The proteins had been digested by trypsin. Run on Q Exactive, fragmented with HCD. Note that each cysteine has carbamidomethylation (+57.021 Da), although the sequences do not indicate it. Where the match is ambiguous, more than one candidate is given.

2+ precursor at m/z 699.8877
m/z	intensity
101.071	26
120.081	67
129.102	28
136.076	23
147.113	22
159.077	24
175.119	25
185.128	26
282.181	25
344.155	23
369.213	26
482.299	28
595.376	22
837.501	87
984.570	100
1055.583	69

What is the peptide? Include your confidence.
ASGQAFELILSPR[Label:13C(6)15N(4)]
Confidence: almost certain, 99%

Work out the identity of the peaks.
101.071 immonium Q, 120.081 immonium F, 159.077 b2, 185.128 y1, 282.181 y2, 344.155 b4, 369.213 y3, 482.299 y4, 595.376 y5, 837.501 y7, 984.570 y8

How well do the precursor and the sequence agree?
Theory gives m/z 699.8844; the error is then +4.7 ppm.

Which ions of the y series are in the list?
y1, y2, y3, y4, y5, y7 and y8.

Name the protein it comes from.
Stathmin (STMN1, P16949, Homo sapiens), residues 15 to 27.